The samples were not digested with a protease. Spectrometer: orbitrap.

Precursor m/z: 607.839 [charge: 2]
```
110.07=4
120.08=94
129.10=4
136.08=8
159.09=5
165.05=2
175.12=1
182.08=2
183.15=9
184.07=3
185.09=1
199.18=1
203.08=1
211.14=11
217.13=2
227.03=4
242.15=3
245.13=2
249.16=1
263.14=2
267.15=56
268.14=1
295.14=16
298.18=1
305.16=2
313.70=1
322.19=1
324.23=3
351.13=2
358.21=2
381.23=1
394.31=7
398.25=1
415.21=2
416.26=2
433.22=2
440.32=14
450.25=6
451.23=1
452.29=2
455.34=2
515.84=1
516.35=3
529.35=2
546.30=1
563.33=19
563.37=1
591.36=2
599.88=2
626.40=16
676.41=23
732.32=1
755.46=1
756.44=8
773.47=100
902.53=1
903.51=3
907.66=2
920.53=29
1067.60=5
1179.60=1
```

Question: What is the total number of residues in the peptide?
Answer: 9 residues in total.

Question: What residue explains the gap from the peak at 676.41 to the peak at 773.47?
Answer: The gap is 97.06, which matches proline (P), residue mass 97.05.

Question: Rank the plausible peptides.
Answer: FFFPLLQRF, firm

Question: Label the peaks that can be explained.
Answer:
  120.08 imm F
  183.15 int(PL-28)
  211.14 int(PL)
  217.13 int(FP-28)
  242.15 int(LQ)
  245.13 int(FP)
  267.15 a2
  295.14 b2
  305.16 y2-17
  322.19 y2
  324.23 int(PLL)
  358.21 int(FPL)
  398.25 int(LQR)
  433.22 y3-17
  450.25 y3
  452.29 int(PLLQ)
  546.30 y4-17
  563.33 y4
  676.41 y5
  756.44 y6-17
  773.47 y6
  903.51 y7-17
  920.53 y7
  1067.60 y8

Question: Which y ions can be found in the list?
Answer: y2, y3, y4, y5, y6, y7 and y8.

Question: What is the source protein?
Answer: Telomere length regulation protein TEL2 homolog (TELO2, Q9Y4R8), residues 699 to 707.

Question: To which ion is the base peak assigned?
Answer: It is y6 at m/z 773.47: the last 6 residues (PLLQRF), charge 1+.